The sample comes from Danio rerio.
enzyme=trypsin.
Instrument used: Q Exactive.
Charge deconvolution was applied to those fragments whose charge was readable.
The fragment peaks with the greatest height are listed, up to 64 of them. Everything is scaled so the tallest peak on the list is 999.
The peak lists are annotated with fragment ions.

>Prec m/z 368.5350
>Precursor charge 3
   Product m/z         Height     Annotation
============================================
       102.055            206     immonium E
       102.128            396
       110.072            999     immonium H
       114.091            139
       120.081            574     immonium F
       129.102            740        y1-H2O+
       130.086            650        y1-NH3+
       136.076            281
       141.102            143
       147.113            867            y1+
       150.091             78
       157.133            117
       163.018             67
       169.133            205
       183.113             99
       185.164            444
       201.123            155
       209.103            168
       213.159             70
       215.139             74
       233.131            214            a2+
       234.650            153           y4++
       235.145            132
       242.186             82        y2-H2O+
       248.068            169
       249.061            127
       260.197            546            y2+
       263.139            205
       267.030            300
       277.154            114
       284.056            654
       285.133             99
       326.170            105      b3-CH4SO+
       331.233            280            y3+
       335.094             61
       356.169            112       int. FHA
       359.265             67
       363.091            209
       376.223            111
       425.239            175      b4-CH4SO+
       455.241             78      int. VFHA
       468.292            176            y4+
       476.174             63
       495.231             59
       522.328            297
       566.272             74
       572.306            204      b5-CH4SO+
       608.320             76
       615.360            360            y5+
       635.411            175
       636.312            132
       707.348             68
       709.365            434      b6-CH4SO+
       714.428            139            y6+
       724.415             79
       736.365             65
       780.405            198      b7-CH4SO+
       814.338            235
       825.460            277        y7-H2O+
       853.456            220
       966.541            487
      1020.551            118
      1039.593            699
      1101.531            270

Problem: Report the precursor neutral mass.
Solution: Subtract 1.00728 from the m/z and multiply the result by 3: 1102.583 Da.

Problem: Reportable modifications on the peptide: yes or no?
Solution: Yes. Modification entry: oxidation on M1.

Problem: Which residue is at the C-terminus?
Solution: Lysine, K.

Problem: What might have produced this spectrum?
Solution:
- M(+15.99)LEVFHAIK: 99%

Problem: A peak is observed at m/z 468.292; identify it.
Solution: m/z 468.292 is due to y4+, that is, the last 4 residues (HAIK), charge 1+.

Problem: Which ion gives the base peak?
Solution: The peak at m/z 110.072 comes from immonium H, that is, the immonium ion of histidine.

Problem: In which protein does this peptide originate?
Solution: Coatomer subunit beta (copb1, Q66HV4), residues 442 to 450.

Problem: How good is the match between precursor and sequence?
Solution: Computed m/z 368.5354, giving -1.2 ppm error.